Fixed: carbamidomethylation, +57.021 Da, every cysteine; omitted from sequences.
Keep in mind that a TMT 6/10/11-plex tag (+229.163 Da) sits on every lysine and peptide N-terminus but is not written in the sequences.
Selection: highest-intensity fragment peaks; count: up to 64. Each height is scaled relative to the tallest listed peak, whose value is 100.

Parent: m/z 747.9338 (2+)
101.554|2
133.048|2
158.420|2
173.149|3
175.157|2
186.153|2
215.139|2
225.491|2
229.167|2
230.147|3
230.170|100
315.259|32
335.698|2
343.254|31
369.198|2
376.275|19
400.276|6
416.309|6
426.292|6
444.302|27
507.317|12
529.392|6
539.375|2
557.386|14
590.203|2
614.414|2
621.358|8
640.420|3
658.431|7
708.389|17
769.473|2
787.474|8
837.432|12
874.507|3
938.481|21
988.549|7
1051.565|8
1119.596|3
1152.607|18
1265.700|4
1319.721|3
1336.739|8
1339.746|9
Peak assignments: {"376.275": "y(1) +K", "507.317": "y(2) +M", "621.358": "y(3) +N", "708.389": "y(4) +S", "837.432": "y(5) +E", "938.481": "y(6) +T", "1051.565": "y(7) +I", "1152.607": "y(8) +T", "343.254": "b(1) +I", "444.302": "b(2) +T", "557.386": "b(3) +I", "658.431": "b(4) +T", "787.474": "b(5) +E", "874.507": "b(6) +S", "988.549": "b(7) +N", "1119.596": "b(8) +M", "426.292": "b(2)-H2O", "539.375": "b(3)-H2O", "640.420": "b(4)-H2O", "315.259": "a(1)", "416.309": "a(2)", "529.392": "a(3)", "215.139": "TI internal", "230.170": "cleaved tag"}
Hits: {"ITITESNMK": "confident, 99%"}
Modified residues: only the fixed ones | Formula: C59[13C]8H117N13[15N]2O20S | Calculated mass: 1493.8529 Da | Bonds covered: 8 of 8 | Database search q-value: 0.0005 | Protein match: Wee1-like protein kinase (WEE1, P30291) | Observed mass: 1493.853 Da | Order not shown by the fragments: none

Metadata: The sample was obtained from Homo sapiens. Conditions of this sample: material: lysate mix of HEK293, K-562, HepG2 cells and placenta; method: kinobeads pull-down, TMT labelled. The digestion used trypsin.